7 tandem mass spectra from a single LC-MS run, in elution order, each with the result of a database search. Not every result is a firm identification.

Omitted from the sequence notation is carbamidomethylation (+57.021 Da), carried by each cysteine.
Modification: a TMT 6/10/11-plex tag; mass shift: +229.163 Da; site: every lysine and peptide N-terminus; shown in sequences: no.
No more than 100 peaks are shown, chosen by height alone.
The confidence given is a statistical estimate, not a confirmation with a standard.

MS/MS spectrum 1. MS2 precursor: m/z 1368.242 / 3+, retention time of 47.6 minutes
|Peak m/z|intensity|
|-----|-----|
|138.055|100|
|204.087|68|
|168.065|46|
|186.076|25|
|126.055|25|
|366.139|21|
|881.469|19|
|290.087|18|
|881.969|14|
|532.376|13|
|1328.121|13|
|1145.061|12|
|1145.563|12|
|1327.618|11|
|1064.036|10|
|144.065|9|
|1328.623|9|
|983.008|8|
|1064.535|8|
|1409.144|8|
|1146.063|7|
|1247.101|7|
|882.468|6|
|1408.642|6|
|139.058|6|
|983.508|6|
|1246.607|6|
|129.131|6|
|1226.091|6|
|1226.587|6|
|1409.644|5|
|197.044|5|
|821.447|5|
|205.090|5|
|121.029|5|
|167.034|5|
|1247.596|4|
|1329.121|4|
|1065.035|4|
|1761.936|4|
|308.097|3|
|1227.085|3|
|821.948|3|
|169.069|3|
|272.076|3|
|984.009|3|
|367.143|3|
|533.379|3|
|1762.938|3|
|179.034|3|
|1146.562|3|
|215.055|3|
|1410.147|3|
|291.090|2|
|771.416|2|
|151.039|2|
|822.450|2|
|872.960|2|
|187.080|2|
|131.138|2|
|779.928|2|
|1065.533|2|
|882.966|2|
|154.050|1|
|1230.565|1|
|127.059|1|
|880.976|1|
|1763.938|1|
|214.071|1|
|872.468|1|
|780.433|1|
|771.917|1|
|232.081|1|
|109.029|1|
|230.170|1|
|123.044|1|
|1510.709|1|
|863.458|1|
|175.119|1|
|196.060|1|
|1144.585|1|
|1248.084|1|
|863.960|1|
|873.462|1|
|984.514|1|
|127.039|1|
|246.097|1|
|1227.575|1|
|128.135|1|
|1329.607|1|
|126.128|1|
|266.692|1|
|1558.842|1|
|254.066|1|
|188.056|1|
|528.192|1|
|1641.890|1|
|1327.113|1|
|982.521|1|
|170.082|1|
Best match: N(HexNAc4Hex5NeuGc3)ATQHMDKR
Match probability: 90%
Peak assignments: 126.128 reporter, 128.135 reporter, 129.131 reporter, 131.138 reporter, 138.055 ox HexNAc fragment, 139.058 ox HexNAc fragment M+1, 144.065 ox HexNAc fragment, 168.065 ox HexNAc-2H2O, 169.069 ox HexNAc-2H2O M+1, 175.119 y(1), 186.076 ox HexNAc-H2O, 187.080 ox HexNAc-H2O M+1, 204.087 ox HexNAc, 205.090 ox HexNAc M+1, 230.170 cleaved tag, 290.087 ox NeuGc-H2O, 291.090 ox NeuGc-H2O M+1, 308.097 ox NeuGc, 366.139 ox HexHexNAc, 367.143 ox HexHexNAc M+1, 532.376 y(2), 533.379 y(2) M+1, 779.928 Y0^2+, 780.433 Y0^2+ M+1, 881.469 Y1^2+, 881.969 Y1^2+ M+1, 882.468 Y1^2+ M+2, 882.966 Y1^2+ M+3, 983.008 Y2^2+, 983.508 Y2^2+ M+1, 984.009 Y2^2+ M+2, 984.514 Y2^2+ M+3, 1064.036 Y3^2+, 1064.535 Y3^2+ M+1, 1065.035 Y3^2+ M+2, 1065.533 Y3^2+ M+3, 1145.061 Y4^2+, 1145.563 Y4^2+ M+1, 1146.063 Y4^2+ M+2, 1146.562 Y4^2+ M+3, 1226.091 Y5^2+, 1226.587 Y5^2+ M+1, 1227.085 Y5^2+ M+2, 1761.936 Y1, 1762.938 Y1 M+1, 1763.938 Y1 M+2

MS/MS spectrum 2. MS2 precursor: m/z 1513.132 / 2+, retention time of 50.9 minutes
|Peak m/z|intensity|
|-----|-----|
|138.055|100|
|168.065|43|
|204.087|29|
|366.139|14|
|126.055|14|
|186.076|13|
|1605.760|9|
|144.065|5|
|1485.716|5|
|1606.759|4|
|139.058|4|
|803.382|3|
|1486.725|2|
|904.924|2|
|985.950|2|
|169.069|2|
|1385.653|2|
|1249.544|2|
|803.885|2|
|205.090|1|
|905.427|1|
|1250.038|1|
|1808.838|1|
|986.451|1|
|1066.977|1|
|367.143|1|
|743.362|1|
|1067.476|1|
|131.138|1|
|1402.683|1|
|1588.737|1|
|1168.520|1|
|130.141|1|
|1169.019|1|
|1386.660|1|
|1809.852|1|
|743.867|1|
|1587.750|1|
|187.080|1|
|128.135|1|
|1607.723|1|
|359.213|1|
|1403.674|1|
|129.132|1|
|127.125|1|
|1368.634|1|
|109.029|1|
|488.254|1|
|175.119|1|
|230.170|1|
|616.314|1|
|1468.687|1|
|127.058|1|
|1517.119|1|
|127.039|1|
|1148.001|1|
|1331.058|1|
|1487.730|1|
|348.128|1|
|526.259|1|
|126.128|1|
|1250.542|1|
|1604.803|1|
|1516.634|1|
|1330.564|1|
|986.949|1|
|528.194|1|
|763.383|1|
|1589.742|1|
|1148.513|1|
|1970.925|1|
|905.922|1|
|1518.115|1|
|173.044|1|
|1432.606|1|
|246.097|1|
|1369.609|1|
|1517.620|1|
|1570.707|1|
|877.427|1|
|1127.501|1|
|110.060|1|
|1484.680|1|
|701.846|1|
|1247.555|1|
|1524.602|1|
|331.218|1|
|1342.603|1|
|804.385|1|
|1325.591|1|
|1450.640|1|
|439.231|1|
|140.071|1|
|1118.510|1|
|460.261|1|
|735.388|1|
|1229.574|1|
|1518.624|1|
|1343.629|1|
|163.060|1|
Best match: unknown

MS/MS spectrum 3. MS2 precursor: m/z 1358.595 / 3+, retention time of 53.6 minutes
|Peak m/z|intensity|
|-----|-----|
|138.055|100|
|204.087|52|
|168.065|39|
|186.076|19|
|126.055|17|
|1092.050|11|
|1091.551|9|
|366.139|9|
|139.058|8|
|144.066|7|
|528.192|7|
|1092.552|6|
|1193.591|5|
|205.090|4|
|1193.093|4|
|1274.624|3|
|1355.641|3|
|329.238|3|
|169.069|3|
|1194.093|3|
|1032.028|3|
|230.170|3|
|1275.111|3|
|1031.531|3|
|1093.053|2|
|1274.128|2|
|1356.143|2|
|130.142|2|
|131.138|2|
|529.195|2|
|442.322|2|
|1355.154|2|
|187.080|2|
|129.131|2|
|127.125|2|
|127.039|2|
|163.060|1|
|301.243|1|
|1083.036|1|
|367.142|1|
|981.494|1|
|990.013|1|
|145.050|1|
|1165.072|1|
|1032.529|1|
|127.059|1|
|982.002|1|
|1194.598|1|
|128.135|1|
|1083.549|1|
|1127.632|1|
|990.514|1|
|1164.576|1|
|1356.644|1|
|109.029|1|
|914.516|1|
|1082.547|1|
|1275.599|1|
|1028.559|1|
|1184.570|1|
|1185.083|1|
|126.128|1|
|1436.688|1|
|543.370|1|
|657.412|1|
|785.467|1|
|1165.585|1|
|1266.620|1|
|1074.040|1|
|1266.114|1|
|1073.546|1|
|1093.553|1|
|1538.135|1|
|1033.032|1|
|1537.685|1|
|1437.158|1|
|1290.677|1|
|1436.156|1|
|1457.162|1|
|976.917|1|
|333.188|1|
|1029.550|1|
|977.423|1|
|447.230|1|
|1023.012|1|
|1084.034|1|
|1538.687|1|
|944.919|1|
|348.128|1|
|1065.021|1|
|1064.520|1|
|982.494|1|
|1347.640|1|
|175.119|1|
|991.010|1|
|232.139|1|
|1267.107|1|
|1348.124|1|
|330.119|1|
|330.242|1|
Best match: VITNQENVYQN(HexNAc4Hex7Fuc1)NTGR picked at isotope +2
Match probability: 90%
Peak assignments: 126.128 reporter, 127.125 reporter, 128.135 reporter, 129.131 reporter, 130.142 reporter, 131.138 reporter, 138.055 ox HexNAc fragment, 139.058 ox HexNAc fragment M+1, 144.066 ox HexNAc fragment, 168.065 ox HexNAc-2H2O, 169.069 ox HexNAc-2H2O M+1, 186.076 ox HexNAc-H2O, 187.080 ox HexNAc-H2O M+1, 204.087 ox HexNAc, 205.090 ox HexNAc M+1, 230.170 cleaved tag, 301.243 a(1), 329.238 b(1), 330.242 b(1) M+1, 366.139 ox HexHexNAc, 367.142 ox HexHexNAc M+1, 442.322 b(2), 528.192 ox Hex2HexNAc, 529.195 ox Hex2HexNAc M+1, 990.013 Y0^2+, 990.514 Y0^2+ M+1, 991.010 Y0^2+ M+2, 1091.551 Y1^2+, 1092.050 Y1^2+ M+1, 1092.552 Y1^2+ M+2, 1093.053 Y1^2+ M+3, 1127.632 b(8), 1164.576 Y1+Fuc^2+, 1165.072 Y1+Fuc^2+ M+1, 1193.093 Y2^2+, 1193.591 Y2^2+ M+1, 1194.093 Y2^2+ M+2, 1194.598 Y2^2+ M+3, 1274.128 Y3^2+, 1274.624 Y3^2+ M+1, 1355.154 Y4^2+

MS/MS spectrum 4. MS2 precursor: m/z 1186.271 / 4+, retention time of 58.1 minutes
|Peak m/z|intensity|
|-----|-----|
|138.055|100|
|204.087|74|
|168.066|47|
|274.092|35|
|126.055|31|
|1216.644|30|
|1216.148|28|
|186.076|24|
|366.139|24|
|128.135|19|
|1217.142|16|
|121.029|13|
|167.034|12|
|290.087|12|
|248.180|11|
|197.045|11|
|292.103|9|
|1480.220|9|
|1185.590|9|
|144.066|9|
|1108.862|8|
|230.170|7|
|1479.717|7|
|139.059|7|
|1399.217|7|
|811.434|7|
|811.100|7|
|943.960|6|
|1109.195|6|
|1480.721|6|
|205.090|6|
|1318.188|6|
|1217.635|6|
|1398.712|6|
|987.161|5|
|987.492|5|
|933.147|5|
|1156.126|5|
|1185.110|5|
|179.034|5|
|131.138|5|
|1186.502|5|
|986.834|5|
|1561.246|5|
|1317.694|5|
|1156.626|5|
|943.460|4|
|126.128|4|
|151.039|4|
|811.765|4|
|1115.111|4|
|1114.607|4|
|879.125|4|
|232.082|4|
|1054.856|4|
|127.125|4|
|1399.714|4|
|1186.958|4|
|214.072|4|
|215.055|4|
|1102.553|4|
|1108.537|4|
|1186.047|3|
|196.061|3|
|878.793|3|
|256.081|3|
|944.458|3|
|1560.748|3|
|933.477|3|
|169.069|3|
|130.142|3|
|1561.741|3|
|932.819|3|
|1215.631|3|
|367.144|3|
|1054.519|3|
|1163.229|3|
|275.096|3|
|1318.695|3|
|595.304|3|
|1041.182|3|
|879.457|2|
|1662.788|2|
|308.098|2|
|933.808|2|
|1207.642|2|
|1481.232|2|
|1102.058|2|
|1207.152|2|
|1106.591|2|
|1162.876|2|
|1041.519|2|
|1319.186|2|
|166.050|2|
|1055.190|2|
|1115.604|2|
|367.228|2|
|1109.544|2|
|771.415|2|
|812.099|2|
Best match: HTEQAEFHVSDNK, glycosylated (about 2741 Da of glycan, composition uncertain), taking the precursor as the M+1 isotope peak
Match probability: 90%
Peak assignments: 126.128 reporter, 127.125 reporter, 128.135 reporter, 130.142 reporter, 131.138 reporter, 138.055 ox HexNAc fragment, 139.059 ox HexNAc fragment M+1, 144.066 ox HexNAc fragment, 168.066 ox HexNAc-2H2O, 169.069 ox HexNAc-2H2O M+1, 186.076 ox HexNAc-H2O, 204.087 ox HexNAc, 205.090 ox HexNAc M+1, 230.170 cleaved tag, 274.092 ox NeuAc-H2O, 275.096 ox NeuAc-H2O M+1, 292.103 ox NeuAc, 366.139 ox HexHexNAc, 367.144 ox HexHexNAc M+1, 367.228 b(1), 1054.519 b(7)-H2O, 1102.058 Y1^2+, 1102.553 Y1^2+ M+1

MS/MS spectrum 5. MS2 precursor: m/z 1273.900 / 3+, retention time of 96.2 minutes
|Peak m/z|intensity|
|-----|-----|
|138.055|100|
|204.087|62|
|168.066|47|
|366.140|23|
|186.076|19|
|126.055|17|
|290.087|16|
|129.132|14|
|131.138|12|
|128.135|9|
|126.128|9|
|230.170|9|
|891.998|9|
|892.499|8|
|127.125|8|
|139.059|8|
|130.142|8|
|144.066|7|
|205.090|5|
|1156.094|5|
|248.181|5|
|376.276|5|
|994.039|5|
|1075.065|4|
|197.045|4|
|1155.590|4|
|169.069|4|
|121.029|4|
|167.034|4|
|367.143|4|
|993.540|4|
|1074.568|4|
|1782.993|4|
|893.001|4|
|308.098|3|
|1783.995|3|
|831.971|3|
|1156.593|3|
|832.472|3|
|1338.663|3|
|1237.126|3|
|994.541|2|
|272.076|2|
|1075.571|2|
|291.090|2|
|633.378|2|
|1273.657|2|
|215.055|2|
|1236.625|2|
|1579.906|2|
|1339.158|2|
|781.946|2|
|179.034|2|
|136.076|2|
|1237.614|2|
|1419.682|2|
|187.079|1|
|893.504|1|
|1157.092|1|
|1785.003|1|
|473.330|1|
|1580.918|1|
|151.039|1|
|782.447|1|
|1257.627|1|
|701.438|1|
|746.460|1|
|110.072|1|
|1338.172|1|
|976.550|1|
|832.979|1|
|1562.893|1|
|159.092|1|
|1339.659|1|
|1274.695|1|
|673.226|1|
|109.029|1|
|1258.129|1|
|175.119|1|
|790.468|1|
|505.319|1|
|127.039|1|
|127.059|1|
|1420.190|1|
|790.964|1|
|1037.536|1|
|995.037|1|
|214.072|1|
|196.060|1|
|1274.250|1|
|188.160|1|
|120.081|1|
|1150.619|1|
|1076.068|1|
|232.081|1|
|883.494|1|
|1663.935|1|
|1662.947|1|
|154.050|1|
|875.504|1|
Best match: FNLTEIQEK, glycosylated (about 2239 Da of glycan, composition uncertain), taking the precursor as the M+1 isotope peak
Match probability: 90%
Peak assignments: 126.128 reporter, 127.125 reporter, 128.135 reporter, 129.132 reporter, 130.142 reporter, 131.138 reporter, 138.055 ox HexNAc fragment, 139.059 ox HexNAc fragment M+1, 144.066 ox HexNAc fragment, 168.066 ox HexNAc-2H2O, 169.069 ox HexNAc-2H2O M+1, 186.076 ox HexNAc-H2O, 187.079 ox HexNAc-H2O M+1, 204.087 ox HexNAc, 205.090 ox HexNAc M+1, 230.170 cleaved tag, 366.140 ox HexHexNAc, 367.143 ox HexHexNAc M+1, 376.276 y(1), 505.319 y(2), 633.378 y(3), 746.460 y(4), 891.998 Y1^2+, 892.499 Y1^2+ M+1, 893.001 Y1^2+ M+2, 893.504 Y1^2+ M+3, 976.550 y(6), 993.540 Y2^2+, 994.039 Y2^2+ M+1, 994.541 Y2^2+ M+2, 995.037 Y2^2+ M+3, 1074.568 Y3^2+, 1075.065 Y3^2+ M+1, 1075.571 Y3^2+ M+2, 1076.068 Y3^2+ M+3, 1155.590 Y4^2+, 1156.094 Y4^2+ M+1, 1156.593 Y4^2+ M+2, 1157.092 Y4^2+ M+3, 1236.625 Y5^2+, 1237.126 Y5^2+ M+1, 1579.906 Y0, 1580.918 Y0 M+1, 1782.993 Y1, 1783.995 Y1 M+1, 1785.003 Y1 M+2

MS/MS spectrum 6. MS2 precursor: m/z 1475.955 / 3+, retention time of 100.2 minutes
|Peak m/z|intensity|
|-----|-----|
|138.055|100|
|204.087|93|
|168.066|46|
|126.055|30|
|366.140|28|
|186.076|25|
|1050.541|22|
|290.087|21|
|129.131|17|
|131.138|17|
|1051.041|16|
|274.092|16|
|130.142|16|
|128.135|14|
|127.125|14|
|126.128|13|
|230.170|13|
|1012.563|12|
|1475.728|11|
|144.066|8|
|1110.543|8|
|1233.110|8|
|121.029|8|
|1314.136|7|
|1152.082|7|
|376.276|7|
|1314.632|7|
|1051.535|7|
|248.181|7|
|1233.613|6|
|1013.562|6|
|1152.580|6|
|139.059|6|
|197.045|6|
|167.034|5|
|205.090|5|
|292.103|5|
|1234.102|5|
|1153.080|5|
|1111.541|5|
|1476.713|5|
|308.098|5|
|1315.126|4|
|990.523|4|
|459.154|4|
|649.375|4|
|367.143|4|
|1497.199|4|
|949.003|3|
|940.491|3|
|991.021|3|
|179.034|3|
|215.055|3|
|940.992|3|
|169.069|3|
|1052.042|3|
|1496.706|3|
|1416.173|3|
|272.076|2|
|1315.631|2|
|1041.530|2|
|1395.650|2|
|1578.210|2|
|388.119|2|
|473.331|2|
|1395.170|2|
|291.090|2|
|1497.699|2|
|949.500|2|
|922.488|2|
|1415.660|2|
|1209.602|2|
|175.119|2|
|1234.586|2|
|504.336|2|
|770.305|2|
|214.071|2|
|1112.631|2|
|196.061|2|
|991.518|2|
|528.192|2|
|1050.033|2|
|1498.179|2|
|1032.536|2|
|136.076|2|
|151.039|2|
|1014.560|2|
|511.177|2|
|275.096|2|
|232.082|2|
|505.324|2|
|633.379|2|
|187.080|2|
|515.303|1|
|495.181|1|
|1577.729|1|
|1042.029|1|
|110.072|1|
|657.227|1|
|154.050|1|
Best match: N(HexNAc4Hex5NeuAc1NeuGc2)SSLCALCIGSEK picked at isotope +1
Match probability: 90%
Peak assignments: 126.128 reporter, 127.125 reporter, 128.135 reporter, 129.131 reporter, 130.142 reporter, 131.138 reporter, 138.055 ox HexNAc fragment, 139.059 ox HexNAc fragment M+1, 144.066 ox HexNAc fragment, 168.066 ox HexNAc-2H2O, 169.069 ox HexNAc-2H2O M+1, 186.076 ox HexNAc-H2O, 187.080 ox HexNAc-H2O M+1, 204.087 ox HexNAc, 205.090 ox HexNAc M+1, 230.170 cleaved tag, 274.092 ox NeuAc-H2O, 275.096 ox NeuAc-H2O M+1, 290.087 ox NeuGc-H2O, 291.090 ox NeuGc-H2O M+1, 292.103 ox NeuAc, 308.098 ox NeuGc, 366.140 ox HexHexNAc, 367.143 ox HexHexNAc M+1, 376.276 y(1), 505.324 y(2), 528.192 ox Hex2HexNAc, 649.375 y(4), 657.227 ox HexHexNAcNeuAc, 922.488 y(6), 949.003 Y0^2+, 949.500 Y0^2+ M+1, 1050.541 Y1^2+, 1051.041 Y1^2+ M+1, 1051.535 Y1^2+ M+2, 1052.042 Y1^2+ M+3, 1152.082 Y2^2+, 1152.580 Y2^2+ M+1, 1153.080 Y2^2+ M+2, 1233.110 Y3^2+, 1233.613 Y3^2+ M+1, 1314.136 Y4^2+, 1314.632 Y4^2+ M+1, 1315.126 Y4^2+ M+2, 1315.631 Y4^2+ M+3, 1395.170 Y5^2+

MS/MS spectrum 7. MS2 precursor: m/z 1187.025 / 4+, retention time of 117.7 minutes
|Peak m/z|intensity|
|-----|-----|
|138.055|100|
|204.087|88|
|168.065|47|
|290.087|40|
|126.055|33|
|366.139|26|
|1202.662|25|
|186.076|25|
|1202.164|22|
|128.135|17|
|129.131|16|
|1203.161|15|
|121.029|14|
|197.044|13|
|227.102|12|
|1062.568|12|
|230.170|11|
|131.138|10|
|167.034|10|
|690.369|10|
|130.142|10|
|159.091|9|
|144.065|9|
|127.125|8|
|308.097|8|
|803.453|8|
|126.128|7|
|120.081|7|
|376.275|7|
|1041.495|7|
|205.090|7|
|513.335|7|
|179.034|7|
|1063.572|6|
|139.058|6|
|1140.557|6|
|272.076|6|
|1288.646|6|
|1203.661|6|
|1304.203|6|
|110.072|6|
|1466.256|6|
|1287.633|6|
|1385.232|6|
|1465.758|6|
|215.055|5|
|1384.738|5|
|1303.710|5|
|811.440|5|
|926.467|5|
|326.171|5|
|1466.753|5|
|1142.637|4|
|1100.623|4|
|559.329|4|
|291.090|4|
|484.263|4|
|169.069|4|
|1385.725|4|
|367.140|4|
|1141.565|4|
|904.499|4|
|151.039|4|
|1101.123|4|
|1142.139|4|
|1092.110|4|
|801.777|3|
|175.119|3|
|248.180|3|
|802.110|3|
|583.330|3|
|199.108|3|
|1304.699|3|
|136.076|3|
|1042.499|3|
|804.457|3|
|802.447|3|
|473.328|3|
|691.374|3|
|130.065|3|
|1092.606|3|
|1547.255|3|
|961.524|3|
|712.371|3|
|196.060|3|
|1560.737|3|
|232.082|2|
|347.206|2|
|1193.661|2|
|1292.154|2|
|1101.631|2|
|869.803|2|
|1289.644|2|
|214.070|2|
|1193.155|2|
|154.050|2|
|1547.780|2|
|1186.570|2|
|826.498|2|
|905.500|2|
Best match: GLGFN(HexNAc4Hex5NeuGc3)LTELAEAEIHK picked at isotope +1
Match probability: 90%
Peak assignments: 110.072 imm. H, 120.081 imm. F, 126.128 reporter, 127.125 reporter, 128.135 reporter, 129.131 reporter, 130.142 reporter, 131.138 reporter, 138.055 ox HexNAc fragment, 139.058 ox HexNAc fragment M+1, 144.065 ox HexNAc fragment, 168.065 ox HexNAc-2H2O, 169.069 ox HexNAc-2H2O M+1, 186.076 ox HexNAc-H2O, 204.087 ox HexNAc, 205.090 ox HexNAc M+1, 230.170 cleaved tag, 290.087 ox NeuGc-H2O, 291.090 ox NeuGc-H2O M+1, 308.097 ox NeuGc, 366.139 ox HexHexNAc, 367.140 ox HexHexNAc M+1, 376.275 y(1), 513.335 y(2), 801.777 Y1^3+, 802.110 Y1^3+ M+1, 802.447 Y1^3+ M+2, 826.498 y(5), 1100.623 Y0^2+, 1101.123 Y0^2+ M+1, 1101.631 Y0^2+ M+2, 1202.164 Y1^2+, 1202.662 Y1^2+ M+1, 1203.161 Y1^2+ M+2, 1203.661 Y1^2+ M+3, 1303.710 Y2^2+, 1304.203 Y2^2+ M+1, 1304.699 Y2^2+ M+2, 1384.738 Y3^2+, 1385.232 Y3^2+ M+1, 1385.725 Y3^2+ M+2, 1465.758 Y4^2+, 1466.256 Y4^2+ M+1, 1466.753 Y4^2+ M+2

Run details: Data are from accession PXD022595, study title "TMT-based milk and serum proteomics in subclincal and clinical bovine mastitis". Organism of origin: Bos taurus. BCA protein assay; 35 µg protein reduced (DTT), alkylated (IAA), acetone-precipitated, trypsin-digested; TMT sixplex labelling with pooled internal standard; DDA LC-MS/MS on Q Exactive. Sample details: material: serum. Digestion of the proteins employed trypsin. The instrument in this experiment was Q Exactive.